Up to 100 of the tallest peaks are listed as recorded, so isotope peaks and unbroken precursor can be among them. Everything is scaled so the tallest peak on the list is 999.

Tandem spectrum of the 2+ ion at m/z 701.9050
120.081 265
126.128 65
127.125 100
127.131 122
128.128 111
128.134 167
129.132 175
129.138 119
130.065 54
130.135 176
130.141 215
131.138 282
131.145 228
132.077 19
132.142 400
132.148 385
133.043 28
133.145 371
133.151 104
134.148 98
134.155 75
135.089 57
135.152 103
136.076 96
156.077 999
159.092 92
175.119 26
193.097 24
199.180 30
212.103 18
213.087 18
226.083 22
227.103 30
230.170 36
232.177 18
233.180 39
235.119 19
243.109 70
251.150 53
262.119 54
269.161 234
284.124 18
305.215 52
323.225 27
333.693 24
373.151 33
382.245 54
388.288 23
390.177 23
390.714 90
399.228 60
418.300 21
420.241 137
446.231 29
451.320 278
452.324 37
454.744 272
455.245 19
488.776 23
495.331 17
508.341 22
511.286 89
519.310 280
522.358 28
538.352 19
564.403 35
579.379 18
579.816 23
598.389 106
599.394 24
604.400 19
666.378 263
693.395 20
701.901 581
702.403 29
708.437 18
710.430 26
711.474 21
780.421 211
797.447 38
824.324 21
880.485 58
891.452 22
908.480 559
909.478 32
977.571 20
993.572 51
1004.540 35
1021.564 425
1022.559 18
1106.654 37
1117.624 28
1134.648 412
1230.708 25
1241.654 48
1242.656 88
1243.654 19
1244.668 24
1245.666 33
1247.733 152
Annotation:
m/z 156.077: y1+ +H
m/z 269.161: y2+ +I
m/z 382.245: y3+ +L
m/z 495.331: y4+ +L
m/z 420.241: b1+ +[TMTpro]-D
m/z 519.310: b2+ +V
m/z 666.378: b3+ +F
m/z 780.421: b4+ +N
m/z 908.480: b5+ +Q
m/z 1021.564: b6+ +L
m/z 1134.648: b7+ +L
m/z 1247.733: b8+ +I
m/z 251.150: y2-H2O+
m/z 891.452: b5-NH3+
m/z 1004.540: b6-NH3+
m/z 1117.624: b7-NH3+
m/z 1230.708: b8-NH3+
m/z 880.485: a5+
m/z 993.572: a6+
m/z 1106.654: a7+
m/z 693.395: precursor-NH3++
m/z 701.901: precursor++
m/z 243.109: internal NQ
m/z 262.119: internal FN
m/z 390.177: internal FNQ
m/z 120.081: Imm-F
m/z 305.215: intact tag
m/z 126.128: reporter ion
m/z 127.125: reporter ion
m/z 127.131: reporter ion
m/z 128.128: reporter ion
m/z 128.134: reporter ion
m/z 129.132: reporter ion
m/z 129.138: reporter ion
m/z 130.135: reporter ion
m/z 130.141: reporter ion
m/z 131.138: reporter ion
m/z 131.145: reporter ion
m/z 132.142: reporter ion
m/z 132.148: reporter ion
m/z 133.145: reporter ion
m/z 133.151: reporter ion
m/z 134.148: reporter ion
m/z 134.155: reporter ion
m/z 135.152: reporter ion
m/z 702.403: precursor++ isotope
m/z 909.478: b5+ isotope
m/z 1022.559: b6+ isotope
Top hit: [TMTpro]-DVFNQLLIH, almost certain, 99%
Mods: a TMTpro tag on the N-terminus
Formula: C59[13C]7H104N14[15N]2O17
Precursor error: +1.0 ppm
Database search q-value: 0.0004
Protein match: Tetratricopeptide repeat protein 38 (Ttc38, A3KMP2)
Protein positions: 412-420
Species: Mus musculus
Peptide ends: one end was not made by the enzyme
Residues the ladder does not order: none

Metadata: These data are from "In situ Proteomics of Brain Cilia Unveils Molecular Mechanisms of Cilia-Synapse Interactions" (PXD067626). The sample originates from Mus musculus. Conditions of this sample: extract: streptavidin-enriched biotinylated proteins; fraction: fraction 7. Proteolytic enzyme: trypsin. Fragment ions were generated by HCD.